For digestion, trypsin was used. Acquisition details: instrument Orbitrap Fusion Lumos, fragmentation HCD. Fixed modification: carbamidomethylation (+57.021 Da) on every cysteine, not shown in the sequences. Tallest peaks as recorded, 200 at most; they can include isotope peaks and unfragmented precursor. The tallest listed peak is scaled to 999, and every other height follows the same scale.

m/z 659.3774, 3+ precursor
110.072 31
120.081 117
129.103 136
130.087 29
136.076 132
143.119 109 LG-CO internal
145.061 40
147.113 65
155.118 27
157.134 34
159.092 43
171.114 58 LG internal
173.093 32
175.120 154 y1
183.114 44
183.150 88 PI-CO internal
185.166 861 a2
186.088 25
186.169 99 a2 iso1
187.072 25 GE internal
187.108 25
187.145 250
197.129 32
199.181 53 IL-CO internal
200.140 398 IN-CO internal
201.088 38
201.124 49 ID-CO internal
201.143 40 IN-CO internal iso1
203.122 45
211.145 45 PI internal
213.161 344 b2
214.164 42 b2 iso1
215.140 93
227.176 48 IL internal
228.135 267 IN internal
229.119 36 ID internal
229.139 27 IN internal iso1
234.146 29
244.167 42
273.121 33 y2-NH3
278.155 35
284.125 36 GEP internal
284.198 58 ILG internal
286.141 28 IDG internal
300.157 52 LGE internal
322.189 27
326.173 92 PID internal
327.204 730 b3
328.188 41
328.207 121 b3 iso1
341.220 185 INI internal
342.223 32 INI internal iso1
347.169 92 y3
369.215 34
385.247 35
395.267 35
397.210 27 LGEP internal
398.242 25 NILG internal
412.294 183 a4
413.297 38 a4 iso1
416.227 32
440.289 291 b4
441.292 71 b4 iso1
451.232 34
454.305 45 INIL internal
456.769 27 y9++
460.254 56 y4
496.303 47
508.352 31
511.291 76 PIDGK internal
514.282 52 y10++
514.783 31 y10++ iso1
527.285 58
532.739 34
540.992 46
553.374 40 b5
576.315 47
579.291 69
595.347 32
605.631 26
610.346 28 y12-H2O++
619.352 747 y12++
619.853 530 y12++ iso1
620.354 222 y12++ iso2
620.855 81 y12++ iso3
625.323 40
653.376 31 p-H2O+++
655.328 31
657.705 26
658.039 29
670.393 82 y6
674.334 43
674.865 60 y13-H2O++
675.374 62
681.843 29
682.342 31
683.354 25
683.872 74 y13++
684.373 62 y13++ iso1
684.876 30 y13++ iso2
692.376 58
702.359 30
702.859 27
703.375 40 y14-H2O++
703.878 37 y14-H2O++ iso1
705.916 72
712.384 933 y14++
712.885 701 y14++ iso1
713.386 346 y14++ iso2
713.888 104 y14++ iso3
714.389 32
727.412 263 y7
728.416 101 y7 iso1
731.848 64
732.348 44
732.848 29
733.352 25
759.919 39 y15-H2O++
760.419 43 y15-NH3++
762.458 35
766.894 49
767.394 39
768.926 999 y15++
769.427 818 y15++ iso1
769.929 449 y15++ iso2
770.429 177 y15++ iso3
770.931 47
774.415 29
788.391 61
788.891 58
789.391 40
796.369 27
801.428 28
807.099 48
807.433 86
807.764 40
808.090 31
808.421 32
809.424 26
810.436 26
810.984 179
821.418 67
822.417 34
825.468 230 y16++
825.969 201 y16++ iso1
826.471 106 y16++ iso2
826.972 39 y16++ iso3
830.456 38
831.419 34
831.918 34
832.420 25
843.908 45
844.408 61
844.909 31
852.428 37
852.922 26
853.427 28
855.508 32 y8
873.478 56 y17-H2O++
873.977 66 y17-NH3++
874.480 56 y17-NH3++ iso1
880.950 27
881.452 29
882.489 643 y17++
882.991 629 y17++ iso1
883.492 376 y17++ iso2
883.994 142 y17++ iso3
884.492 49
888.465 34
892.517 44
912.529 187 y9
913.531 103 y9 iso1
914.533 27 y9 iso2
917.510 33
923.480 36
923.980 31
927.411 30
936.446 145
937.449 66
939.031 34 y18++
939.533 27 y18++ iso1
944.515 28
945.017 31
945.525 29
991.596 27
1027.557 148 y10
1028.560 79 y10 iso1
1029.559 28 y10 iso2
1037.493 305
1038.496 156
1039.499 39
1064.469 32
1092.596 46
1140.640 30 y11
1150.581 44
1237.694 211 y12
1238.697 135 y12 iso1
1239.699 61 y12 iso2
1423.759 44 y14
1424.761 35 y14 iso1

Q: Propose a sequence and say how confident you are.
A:
1) VINILGEPIDGKGPIIGDR: 99%

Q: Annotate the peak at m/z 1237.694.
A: It is y12 at m/z 1237.694: the last 12 residues (PIDGKGPIIGDR), charge 1+.

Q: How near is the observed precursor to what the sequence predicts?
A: The theoretical value, m/z 659.3774, yields a relative error of +0.1 ppm.

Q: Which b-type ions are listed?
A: b2, b3, b4 and b5.